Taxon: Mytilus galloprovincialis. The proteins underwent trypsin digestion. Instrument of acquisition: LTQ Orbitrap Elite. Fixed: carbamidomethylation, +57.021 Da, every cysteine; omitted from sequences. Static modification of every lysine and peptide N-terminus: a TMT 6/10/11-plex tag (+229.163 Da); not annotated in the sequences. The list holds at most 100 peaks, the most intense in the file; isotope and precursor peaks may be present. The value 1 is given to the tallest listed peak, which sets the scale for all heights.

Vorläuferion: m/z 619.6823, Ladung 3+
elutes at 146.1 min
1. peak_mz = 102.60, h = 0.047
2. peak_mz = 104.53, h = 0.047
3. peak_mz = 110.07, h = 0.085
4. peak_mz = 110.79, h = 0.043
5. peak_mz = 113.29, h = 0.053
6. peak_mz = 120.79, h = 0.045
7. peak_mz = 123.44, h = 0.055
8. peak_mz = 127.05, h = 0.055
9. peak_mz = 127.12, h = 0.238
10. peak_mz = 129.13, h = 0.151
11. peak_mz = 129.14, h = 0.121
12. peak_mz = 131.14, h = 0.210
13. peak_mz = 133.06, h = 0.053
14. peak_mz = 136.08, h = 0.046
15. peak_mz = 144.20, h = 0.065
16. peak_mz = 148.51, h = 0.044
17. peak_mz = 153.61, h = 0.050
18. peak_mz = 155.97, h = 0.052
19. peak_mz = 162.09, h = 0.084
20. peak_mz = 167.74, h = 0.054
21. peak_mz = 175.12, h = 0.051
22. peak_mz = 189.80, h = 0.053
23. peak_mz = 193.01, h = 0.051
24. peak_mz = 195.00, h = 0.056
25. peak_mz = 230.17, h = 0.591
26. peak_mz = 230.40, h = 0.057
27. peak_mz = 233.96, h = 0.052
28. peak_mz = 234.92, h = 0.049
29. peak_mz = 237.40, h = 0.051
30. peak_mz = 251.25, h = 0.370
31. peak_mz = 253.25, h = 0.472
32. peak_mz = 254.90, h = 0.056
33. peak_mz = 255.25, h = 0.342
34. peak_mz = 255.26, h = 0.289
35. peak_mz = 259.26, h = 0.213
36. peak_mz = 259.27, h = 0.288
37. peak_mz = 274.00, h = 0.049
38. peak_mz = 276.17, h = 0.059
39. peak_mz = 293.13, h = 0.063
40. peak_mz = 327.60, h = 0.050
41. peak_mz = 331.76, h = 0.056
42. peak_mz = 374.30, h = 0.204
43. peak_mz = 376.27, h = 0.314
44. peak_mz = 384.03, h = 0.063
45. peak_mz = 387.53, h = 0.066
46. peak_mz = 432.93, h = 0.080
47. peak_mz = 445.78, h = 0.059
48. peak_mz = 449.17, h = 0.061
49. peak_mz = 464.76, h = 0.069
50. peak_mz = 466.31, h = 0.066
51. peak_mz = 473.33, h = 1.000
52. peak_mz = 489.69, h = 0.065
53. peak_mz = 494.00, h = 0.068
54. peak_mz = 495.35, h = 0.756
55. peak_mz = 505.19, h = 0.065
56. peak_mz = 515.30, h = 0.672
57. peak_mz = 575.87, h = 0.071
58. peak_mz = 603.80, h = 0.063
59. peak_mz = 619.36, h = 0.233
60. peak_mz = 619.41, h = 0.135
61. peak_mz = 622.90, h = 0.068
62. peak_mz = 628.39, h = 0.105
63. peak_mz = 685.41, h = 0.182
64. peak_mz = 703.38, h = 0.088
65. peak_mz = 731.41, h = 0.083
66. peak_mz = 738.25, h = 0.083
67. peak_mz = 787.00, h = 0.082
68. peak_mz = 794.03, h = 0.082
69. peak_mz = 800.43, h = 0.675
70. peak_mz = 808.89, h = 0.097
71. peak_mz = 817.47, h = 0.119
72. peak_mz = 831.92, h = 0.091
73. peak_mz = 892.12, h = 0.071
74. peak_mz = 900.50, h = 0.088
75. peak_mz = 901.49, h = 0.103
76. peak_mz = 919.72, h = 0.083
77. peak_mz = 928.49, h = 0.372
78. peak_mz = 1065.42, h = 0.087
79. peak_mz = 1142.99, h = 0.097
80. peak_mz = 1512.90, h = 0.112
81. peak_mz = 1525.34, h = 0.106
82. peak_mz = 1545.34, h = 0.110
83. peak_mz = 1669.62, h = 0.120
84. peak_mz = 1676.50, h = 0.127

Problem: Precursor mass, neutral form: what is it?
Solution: A neutral mass of 1856.025 Da follows from (m/z − 1.00728) × 3.

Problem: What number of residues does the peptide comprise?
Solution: 13 amino acid residues.

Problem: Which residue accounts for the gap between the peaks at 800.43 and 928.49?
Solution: A residue mass of 128.06, that of glutamine (Q), matches the observed gap of 128.06.

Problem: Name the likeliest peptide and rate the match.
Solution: LGDIGDQILDDPK, firm, 99%

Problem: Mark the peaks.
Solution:
* 376.27 = y1
* 473.33 = y2
* 703.38 = y4
* 515.30 = b3
* 628.39 = b4
* 685.41 = b5
* 800.43 = b6
* 928.49 = b7
* 900.50 = a7
* 230.17 = intact tag
* 127.12 = reporter
* 129.13 = reporter
* 129.14 = reporter
* 131.14 = reporter

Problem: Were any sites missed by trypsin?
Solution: No missed sites.

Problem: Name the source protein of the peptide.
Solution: Contactin associated protein-like 2 (MGAL_10B056265, A0A8B6CA87), residues 213 to 225.

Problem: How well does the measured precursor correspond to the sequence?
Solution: Calculated m/z: 619.6838; error: -2.5 ppm.

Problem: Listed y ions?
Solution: y1, y2 and y4.